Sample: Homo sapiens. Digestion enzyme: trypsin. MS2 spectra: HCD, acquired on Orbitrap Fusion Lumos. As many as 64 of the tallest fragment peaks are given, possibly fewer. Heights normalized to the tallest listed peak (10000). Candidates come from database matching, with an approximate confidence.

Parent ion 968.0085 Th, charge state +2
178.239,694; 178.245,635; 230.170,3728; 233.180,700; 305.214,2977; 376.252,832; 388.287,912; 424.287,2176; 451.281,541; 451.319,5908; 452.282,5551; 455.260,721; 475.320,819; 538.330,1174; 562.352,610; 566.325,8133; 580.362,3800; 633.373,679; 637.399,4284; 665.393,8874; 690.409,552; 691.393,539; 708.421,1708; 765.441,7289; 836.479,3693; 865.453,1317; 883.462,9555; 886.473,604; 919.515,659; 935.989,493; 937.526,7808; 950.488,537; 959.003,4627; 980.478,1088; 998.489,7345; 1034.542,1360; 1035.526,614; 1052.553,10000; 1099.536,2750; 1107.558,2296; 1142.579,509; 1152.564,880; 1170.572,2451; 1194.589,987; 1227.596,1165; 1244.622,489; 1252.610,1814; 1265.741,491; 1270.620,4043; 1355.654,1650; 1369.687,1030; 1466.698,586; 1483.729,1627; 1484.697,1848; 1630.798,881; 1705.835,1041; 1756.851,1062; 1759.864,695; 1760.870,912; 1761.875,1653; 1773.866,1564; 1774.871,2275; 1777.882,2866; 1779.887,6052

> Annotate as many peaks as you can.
{"y7": 1052.55, "b4": 883.46, "b3": 665.39, "b2": 566.33, "y6": 937.53, "b5": 998.49, "y4": 765.44, "y1": 451.32, "b1": 452.28, "prec-H2O++": 959.00, "a3": 637.40, "y8": 1270.62, "y2": 580.36, "y5": 836.48, "cleaved tag": 305.21, "b6": 1099.54, "b7": 1170.57, "a1": 424.29, "b10": 1484.70, "y8-H2O": 1252.61, "y3": 708.42, "b9": 1355.65, "y10": 1483.73, "y7-H2O": 1034.54, "b4-H2O": 865.45, "a2": 538.33, "b8": 1227.60, "b5-H2O": 980.48, "y9": 1369.69, "b7-H2O": 1152.56, "y6-H2O": 919.52, "y7-NH3": 1035.53, "y2-H2O": 562.35, "b10-H2O": 1466.70, "y3-H2O": 690.41, "y3-NH3": 691.39, "a7": 1142.58}

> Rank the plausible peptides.
[TMTpro]-FNVW[Dioxidation]DTAGQEK[TMTpro] - 90%

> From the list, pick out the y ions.
y1, y2, y3, y4, y5, y6, y7, y8, y9 and y10.

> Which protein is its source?
GTP-binding nuclear protein Ran (RAN, P62826), residues 61 to 71.